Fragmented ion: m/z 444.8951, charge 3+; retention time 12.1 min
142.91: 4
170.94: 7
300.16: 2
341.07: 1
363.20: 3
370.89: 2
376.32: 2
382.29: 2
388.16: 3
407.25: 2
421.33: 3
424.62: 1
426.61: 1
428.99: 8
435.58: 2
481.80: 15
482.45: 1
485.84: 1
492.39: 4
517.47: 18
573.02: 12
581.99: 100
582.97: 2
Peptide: AVEAGKDGLESTR
Assignment confidence: 0.90
Modified residues: none
Elemental formula: C54H93N17O22
Monoisotopic mass: 1331.6681 Da
Bond coverage: 5 of 12
Protein match: phosphoenolpyruvate--glycerone phosphotransferase (dhaL, A0A4V1GM94)
Protein positions: 164-176
Organism: Eubacterium maltosivorans
Residues the ladder does not order: A1-V2, G5-L9, S11-R13
Fragment matches:
b2: 170.94
y3: 363.20
y9 2+: 481.80
y4: 492.39
y10 2+: 517.47
y11-H2O 2+: 573.02
y11 2+: 581.99

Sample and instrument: Sample source (organism): Eubacterium maltosivorans. Experimental condition: material: cells; time: late exponential phase. Protein digestion was performed with trypsin. The spectra come from LTQ Orbitrap, and fragmentation was by CID. Fragments were measured at unit resolution, so match them within 0.5 m/z.